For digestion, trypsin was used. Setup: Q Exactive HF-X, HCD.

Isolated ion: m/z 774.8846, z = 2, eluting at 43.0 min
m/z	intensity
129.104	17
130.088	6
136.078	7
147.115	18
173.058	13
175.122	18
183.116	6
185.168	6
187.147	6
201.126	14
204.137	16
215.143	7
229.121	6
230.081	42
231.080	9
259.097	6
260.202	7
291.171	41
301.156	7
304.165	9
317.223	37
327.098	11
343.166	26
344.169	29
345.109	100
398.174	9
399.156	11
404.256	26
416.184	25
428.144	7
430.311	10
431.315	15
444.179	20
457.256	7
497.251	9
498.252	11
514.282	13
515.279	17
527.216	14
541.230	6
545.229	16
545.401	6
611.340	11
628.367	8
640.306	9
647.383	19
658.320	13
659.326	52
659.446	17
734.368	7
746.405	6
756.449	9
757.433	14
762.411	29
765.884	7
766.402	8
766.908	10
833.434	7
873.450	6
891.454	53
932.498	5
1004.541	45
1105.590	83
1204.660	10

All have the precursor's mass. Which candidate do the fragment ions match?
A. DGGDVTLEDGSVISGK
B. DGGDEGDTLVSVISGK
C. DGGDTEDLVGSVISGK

A

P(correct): 99%
Annotated peaks:
mz,ion
345.11,b4
1105.59,y11
891.45,y9
1004.54,y10
230.08,b3
291.17,y3
762.41,y8
404.26,y4
416.18,a5
444.18,b5
647.38,y7
147.12,y1
129.10,y1-18
204.14,y2
545.23,b6
201.13,int(VT)
527.22,b6-18
658.32,b7
173.06,b2
327.10,b4-18
1204.66,y12
640.31,b7-18
765.88,p-18(2+)
215.14,int(TL)
873.45,y9-18
187.15,int(TL-28)
183.12,int(VT-18)
130.09,y1-17